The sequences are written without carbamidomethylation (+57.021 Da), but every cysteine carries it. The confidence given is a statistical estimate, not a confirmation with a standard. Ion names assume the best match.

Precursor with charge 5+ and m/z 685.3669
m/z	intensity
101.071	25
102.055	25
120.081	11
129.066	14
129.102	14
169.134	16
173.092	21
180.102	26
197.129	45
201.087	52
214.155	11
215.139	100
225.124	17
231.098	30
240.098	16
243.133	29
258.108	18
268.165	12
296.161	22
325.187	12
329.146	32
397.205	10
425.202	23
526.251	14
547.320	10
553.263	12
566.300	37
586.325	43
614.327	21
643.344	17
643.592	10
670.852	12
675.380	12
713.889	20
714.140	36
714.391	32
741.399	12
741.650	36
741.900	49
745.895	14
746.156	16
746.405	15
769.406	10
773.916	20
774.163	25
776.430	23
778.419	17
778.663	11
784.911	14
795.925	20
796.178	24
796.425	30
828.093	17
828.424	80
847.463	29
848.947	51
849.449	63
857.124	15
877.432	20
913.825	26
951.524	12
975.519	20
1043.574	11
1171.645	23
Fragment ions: [(547.320, "y5"), (675.380, "y6"), (776.430, "y7"), (847.463, "y8"), (975.519, "y9"), (1171.645, "y11"), (586.325, "y11^2"), (848.947, "y16^2"), (566.300, "y16^3"), (857.124, "y24^3"), (913.825, "y26^3"), (951.524, "y27^3"), (243.133, "b2"), (129.102, "y1-H2O"), (225.124, "b2-H2O"), (296.161, "b3-H2O"), (425.202, "b4-H2O"), (553.263, "b5-H2O"), (102.055, "a1"), (215.139, "a2"), (268.165, "LPG internal"), (325.187, "PVQ internal"), (329.146, "AEQ internal"), (526.251, "PGELE internal"), (101.071, "Imm-Q"), (849.449, "y16^2 13C")]
Proposed sequence: ELAEQLGLSTGEKEKLPGELEPVQATQNKTGK
Reliability: 0.90
Error: +1.2 ppm
Matched intensity: 45%
Bond coverage: 11 of 31
From protein: Eukaryotic translation initiation factor 3 subunit G (EIF3G, O75821)
Taxon: Homo sapiens
Precursor neutral mass: 3421.798 Da
Residues the ladder does not order: E1-L2, A3-Q5, G7-L8, S9-L16, P17-E21, P22-V23, N28-K32

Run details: The material is from Homo sapiens. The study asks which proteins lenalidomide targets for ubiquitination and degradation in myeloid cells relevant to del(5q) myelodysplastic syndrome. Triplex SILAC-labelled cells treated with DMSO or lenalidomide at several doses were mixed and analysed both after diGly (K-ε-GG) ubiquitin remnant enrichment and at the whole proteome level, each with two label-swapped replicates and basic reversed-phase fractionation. The digest was prepared with trypsin. For these spectra the fragmentation method was HCD.